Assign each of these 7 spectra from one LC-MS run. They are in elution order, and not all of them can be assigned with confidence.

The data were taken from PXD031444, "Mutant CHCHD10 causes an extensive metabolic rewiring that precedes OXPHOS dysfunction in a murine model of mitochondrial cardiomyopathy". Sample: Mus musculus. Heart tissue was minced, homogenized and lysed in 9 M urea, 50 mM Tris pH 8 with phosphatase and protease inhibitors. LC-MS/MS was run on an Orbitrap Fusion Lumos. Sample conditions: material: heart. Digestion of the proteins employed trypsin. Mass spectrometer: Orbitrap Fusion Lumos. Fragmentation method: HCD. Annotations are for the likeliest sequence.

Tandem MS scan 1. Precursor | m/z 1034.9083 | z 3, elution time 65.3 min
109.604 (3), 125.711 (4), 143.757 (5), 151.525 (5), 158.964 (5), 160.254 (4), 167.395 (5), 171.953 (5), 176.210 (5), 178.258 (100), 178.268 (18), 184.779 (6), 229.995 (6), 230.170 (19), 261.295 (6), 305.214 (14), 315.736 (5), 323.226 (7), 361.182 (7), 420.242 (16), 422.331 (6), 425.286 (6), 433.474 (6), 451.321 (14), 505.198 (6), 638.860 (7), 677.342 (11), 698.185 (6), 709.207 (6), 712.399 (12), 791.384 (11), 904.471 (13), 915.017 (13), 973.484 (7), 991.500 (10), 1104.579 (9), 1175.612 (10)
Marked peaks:
305.214	intact tag
420.242	b1
451.321	y1
677.342	b4
712.399	y3
791.384	b6
904.471	b7
973.484	b8-H2O
991.500	b8
1104.579	b9
1175.612	b10
Proposed peptide: [TMTpro]-DAGEGGLSLAVEGPSK[TMTpro]AEITC[Carbamidomethyl]K[TMTpro] as its M+1 isotope
How sure: 90%

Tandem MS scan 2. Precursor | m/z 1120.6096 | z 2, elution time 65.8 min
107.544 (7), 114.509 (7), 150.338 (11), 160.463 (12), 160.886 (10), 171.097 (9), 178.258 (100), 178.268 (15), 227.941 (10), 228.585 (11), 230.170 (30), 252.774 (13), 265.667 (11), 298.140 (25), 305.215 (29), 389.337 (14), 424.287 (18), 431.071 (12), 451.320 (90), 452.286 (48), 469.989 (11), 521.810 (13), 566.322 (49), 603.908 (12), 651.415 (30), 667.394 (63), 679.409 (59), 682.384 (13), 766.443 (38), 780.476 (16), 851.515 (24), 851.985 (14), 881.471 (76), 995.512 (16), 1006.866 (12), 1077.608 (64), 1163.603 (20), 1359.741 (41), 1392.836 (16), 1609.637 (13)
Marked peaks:
298.140	int APE
305.215	intact tag
424.287	a1
451.320	y1
452.286	b1
566.322	b2
651.415	a3
667.394	y3
679.409	b3
766.443	b4
780.476	y4
851.515	y5
881.471	b5
995.512	b7
1077.608	y7
1163.603	b9
1359.741	y11
Proposed peptide: [TMTpro]-FNISN[Deamidated]GGPAPEAITDK[TMTpro]
How sure: 99%

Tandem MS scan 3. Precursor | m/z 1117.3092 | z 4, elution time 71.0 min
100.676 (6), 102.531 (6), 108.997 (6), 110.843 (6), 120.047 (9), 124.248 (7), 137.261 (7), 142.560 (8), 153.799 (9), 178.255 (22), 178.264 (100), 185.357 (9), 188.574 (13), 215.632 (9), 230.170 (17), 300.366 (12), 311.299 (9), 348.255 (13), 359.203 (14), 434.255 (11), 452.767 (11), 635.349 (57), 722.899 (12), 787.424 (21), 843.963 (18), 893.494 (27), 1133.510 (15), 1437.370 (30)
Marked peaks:
359.203	y3
434.255	b1
635.349	y5
722.899	b8 2+
787.424	b9 2+
843.963	b10 2+
893.494	b11 2+
Proposed peptide: [TMTpro]-EAEK[TMTpro]YSGAELVWC[Carbamidomethyl]QEEHK[TMTpro]NMGYYDYISPR as its M+1 isotope
How sure: 85%

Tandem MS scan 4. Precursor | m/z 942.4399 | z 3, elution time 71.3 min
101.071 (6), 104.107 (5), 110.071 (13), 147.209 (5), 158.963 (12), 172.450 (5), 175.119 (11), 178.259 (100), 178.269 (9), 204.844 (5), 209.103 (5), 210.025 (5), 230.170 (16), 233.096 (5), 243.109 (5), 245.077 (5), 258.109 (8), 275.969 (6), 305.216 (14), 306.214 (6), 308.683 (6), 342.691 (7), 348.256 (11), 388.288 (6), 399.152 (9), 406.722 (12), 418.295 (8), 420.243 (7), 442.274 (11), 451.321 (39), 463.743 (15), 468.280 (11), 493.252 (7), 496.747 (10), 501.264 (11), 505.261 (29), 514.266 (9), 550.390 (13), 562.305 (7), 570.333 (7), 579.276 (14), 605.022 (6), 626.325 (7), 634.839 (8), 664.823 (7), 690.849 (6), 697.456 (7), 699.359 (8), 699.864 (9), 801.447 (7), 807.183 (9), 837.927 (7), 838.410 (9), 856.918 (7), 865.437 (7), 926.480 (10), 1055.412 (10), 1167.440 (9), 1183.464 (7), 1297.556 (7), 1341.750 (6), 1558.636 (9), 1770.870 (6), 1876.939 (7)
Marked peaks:
101.071	imm(Q)
110.071	imm(H)
175.119	y1
305.216	intact tag
342.691	b3 2+
406.722	b4 2+
442.274	b1
463.743	b5 2+
505.261	b6-H2O 2+
514.266	b6 2+
570.333	b2
579.276	y4
626.325	b8-NH3 2+
634.839	b8 2+
690.849	b9-NH3 2+
699.359	b9 2+
699.864	b9 2+ 13C
926.480	b5
1055.412	y8
1183.464	y9
Proposed peptide: [TMTpro]-HQNQNTIQEMLQNC[Carbamidomethyl]SDC[Carbamidomethyl]LMR as its M+1 isotope
How sure: 98%

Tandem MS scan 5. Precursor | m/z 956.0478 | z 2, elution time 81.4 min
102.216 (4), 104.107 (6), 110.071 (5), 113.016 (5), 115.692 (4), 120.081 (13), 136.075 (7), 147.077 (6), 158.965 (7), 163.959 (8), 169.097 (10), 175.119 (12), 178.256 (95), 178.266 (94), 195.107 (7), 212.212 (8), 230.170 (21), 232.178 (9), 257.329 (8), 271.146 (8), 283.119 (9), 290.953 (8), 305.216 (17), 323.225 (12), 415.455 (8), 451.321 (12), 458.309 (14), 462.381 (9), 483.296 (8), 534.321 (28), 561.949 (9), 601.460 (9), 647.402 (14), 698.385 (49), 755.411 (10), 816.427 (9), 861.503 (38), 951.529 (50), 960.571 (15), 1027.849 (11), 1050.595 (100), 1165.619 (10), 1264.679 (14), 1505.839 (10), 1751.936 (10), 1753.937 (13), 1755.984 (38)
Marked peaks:
175.119	y1
305.216	intact tag
458.309	y4
534.321	b3
647.402	b4
698.385	y6
755.411	y7
861.503	b6
951.529	y9
960.571	b7
1050.595	y10
1165.619	y11
1264.679	y12
1505.839	y15
Proposed peptide: [TMTpro]-TGAIVDVPVGE[Dehydrated]ELLGR
How sure: 45%
Lower-ranked matches: [TMTpro]-TGAIVDVPVGEE[Dehydrated]LLGR [45%]
Positional isomers that this scan does not fully resolve.

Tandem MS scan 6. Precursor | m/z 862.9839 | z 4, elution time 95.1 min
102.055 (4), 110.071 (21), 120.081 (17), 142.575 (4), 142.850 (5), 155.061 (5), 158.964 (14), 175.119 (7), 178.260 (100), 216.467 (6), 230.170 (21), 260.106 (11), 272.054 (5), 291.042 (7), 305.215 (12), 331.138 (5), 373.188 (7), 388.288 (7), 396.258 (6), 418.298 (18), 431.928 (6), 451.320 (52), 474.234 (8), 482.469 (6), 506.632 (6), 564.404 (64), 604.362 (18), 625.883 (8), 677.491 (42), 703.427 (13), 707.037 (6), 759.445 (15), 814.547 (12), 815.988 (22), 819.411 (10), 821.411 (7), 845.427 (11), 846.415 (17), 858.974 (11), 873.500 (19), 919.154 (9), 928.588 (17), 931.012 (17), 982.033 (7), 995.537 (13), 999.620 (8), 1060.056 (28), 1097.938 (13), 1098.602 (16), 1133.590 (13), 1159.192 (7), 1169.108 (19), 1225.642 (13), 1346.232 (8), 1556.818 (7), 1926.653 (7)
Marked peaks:
102.055	imm(E)
110.071	imm(H)
120.081	imm(F)
305.215	intact tag
418.298	b1
451.320	y1
564.404	y2
604.362	b3
625.883	b6 2+
677.491	y3
703.427	b4
759.445	b9 2+
814.547	y4
815.988	b10 2+
873.500	b11 2+
928.588	y5
931.012	b12 2+
995.537	b13 2+
999.620	y6
1060.056	b14 2+
1133.590	b15 2+
1169.108	b16 2+
1225.642	b17 2+
Proposed peptide: [TMTpro]-LADVDK[TMTpro]D[Dehydrated]GLLDDEEFALANHLIK[TMTpro]
How sure: 80%
Lower-ranked matches: [TMTpro]-LADVD[Dehydrated]K[TMTpro]DGLLDDEEFALANHLIK[TMTpro] [5%]
Positional isomers that this scan does not fully resolve.

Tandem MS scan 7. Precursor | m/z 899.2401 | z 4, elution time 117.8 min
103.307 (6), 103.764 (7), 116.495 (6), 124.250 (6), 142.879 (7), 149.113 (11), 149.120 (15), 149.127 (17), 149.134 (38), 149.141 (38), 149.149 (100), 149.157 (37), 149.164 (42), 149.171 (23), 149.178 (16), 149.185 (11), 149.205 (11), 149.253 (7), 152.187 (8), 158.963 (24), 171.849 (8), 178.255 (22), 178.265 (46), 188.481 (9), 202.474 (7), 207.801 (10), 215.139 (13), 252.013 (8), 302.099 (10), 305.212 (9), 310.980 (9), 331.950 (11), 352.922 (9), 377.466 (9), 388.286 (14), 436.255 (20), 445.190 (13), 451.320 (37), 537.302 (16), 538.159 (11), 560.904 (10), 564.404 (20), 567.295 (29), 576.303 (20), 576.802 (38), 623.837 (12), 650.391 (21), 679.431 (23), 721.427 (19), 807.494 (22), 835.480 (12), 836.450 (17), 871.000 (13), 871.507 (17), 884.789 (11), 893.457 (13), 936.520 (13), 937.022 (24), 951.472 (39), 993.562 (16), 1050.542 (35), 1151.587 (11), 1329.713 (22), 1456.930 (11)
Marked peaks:
302.099	int ADD
305.212	intact tag
436.255	b1
445.190	int TLDD
451.320	y1
537.302	b2
564.404	y2
650.391	b3
679.431	y3
721.427	b4
807.494	y5
835.480	y10 2+
836.450	b5
871.000	y11 2+
871.507	y11 2+ 13C
936.520	y12 2+
937.022	y12 2+ 13C
951.472	b6
1050.542	b7
1151.587	b8
Proposed peptide: [TMTpro]-MTLADDVTLDDLIMAK[TMTpro]DDLSGADIK[TMTpro] as its M+2 isotope
How sure: 99%